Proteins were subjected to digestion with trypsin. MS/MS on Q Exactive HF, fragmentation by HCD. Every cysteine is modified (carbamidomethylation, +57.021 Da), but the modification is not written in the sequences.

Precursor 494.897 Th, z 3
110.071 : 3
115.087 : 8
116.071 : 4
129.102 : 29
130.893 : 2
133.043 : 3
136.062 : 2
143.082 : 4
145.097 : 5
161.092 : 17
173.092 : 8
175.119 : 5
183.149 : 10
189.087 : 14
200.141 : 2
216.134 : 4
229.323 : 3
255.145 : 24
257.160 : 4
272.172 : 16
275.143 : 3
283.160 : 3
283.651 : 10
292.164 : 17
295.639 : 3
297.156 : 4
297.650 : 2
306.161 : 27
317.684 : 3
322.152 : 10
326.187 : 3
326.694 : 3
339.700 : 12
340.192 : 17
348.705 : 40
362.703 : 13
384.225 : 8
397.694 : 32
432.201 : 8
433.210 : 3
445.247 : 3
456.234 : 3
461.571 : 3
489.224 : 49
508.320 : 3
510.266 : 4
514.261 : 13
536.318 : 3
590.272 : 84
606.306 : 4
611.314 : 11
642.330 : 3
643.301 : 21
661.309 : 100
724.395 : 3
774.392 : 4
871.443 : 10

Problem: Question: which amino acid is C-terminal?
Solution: Residue: arginine (R).

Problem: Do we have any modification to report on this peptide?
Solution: Yes, as follows: phosphorylation on S5.

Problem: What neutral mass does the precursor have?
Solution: Multiplying (m/z − 1.00728) by 3 gives a neutral mass of 1481.669 Da.

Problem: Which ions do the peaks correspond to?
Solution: 133.043 (C(cam) immonium), 145.097 (int AT-CO), 161.092 (a2), 173.092 (int AT), 175.119 (y1), 189.087 (b2), 216.134 (int SK), 255.145 (y2-NH3), 257.160 (int KQ), 272.172 (y2), 295.639 (y5²⁺), 306.161 (b6-H3PO4²⁺), 322.152 (y6-H2O²⁺), 362.703 (b7-H3PO4²⁺), 432.201 (y3), 489.224 (y4), 514.261 (b5-H3PO4), 590.272 (y5), 611.314 (b6-H3PO4), 642.330 (y12-H3PO4²⁺), 643.301 (y6-H2O), 661.309 (y6), 724.395 (b7-H3PO4), 774.392 (y7), 871.443 (y8)

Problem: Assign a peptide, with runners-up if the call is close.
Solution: TSKQS(+79.97)PLATGCPR (99%)

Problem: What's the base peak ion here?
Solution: It is y6 at m/z 661.309: the last 6 residues (ATGCPR), charge 1+.

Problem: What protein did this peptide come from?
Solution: Globin-like protein 6 (glb-6, Q18086), residues 97 to 109.

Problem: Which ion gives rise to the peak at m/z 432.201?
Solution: m/z 432.201 is labelled y3, which refers to the last 3 residues (CPR), charge 1+.